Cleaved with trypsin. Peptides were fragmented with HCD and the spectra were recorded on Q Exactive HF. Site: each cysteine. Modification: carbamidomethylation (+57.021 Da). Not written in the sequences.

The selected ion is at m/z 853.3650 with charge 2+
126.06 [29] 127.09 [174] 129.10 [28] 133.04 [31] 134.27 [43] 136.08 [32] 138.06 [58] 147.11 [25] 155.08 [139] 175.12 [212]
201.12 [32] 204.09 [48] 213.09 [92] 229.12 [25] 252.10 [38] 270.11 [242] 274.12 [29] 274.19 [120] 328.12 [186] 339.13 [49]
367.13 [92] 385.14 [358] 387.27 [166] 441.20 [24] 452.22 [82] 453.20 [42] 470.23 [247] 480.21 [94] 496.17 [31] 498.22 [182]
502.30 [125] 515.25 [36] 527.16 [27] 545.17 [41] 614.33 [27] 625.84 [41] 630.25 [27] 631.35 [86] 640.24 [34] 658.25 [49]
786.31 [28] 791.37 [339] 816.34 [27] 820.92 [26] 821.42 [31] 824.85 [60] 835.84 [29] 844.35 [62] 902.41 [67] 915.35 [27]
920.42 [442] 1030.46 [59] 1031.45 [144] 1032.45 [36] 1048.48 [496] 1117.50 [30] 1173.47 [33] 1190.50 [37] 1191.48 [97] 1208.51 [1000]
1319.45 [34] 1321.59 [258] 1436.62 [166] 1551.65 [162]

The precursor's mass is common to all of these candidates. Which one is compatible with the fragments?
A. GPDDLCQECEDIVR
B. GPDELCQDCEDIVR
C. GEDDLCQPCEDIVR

A fits best. Compare the matched b and y ions: 21 for A, 13 for B and 9 for C.

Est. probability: 99%
Peak labels: 1208.51 y9; 1048.48 y8; 920.42 y7; 385.14 b4; 791.37 y6; 1321.59 y10; 470.23 a5; 270.11 b3; 175.12 y1; 328.12 int PDD; 498.22 b5; 127.09 a2; 387.27 y3; 1436.62 y11; 1551.65 y12; 1031.45 y8-17; 155.08 b2; 502.30 y4; 274.19 y2; 1191.48 y9-17; 480.21 b5-18; 213.09 int PD; 367.13 b4-18; 631.35 y5; 902.41 y7-18; 844.35 prec-18(2+); 824.85 y13(2+); 1030.46 y8-18; 658.25 b6; 252.10 b3-18; 1190.50 y9-18; 640.24 b6-18; 1319.45 b11; 201.12 int DL-28; 133.04 Imm-C(cam); 274.12 int LC; 786.31 b7; 630.25 a6; 816.34 y13-17(2+); 915.35 b8; 229.12 int DL; 441.20 int PDDL